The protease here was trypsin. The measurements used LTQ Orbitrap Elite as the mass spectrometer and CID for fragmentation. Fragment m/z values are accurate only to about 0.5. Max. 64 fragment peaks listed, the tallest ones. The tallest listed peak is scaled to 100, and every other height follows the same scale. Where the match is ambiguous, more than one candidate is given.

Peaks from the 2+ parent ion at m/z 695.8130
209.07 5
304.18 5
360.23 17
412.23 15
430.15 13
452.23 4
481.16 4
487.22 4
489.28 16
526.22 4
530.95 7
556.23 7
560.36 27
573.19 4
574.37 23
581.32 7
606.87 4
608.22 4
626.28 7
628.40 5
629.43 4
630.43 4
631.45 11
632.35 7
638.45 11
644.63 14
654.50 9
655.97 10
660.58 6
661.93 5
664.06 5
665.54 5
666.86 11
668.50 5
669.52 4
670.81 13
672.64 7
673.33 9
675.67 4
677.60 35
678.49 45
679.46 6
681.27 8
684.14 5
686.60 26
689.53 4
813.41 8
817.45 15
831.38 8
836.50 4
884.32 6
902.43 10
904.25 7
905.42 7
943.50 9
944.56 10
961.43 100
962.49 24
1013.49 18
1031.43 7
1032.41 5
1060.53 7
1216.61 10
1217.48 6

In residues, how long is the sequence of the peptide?
Length: 14 residues.

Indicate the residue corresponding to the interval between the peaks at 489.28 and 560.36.
The gap is 71.08, which matches alanine (A), residue mass 71.04.

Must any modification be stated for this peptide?
Nope.

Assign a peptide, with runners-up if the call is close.
GGESVGSQEAEGQR, 99%

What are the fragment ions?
{"y3": 360.23, "b5-H2O": 412.23, "b5": 430.15, "b6": 487.22, "y4": 489.28, "y10^2+": 530.95, "b7-H2O": 556.23, "y5": 560.36, "b7 or y11^2+": 574.37, "precursor-H2O^2+": 686.60, "b9-H2O": 813.41, "y7": 817.45, "b9": 831.38, "b10-H2O": 884.32, "b10": 902.43, "y9-H2O": 943.50, "y9": 961.43, "y9 iso1": 962.49, "b11-H2O": 1013.49, "b11": 1031.43, "b11 iso1": 1032.41, "b13": 1216.61, "b13 iso1": 1217.48}

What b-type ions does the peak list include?
b5, b6, b9, b10, b11 and b13.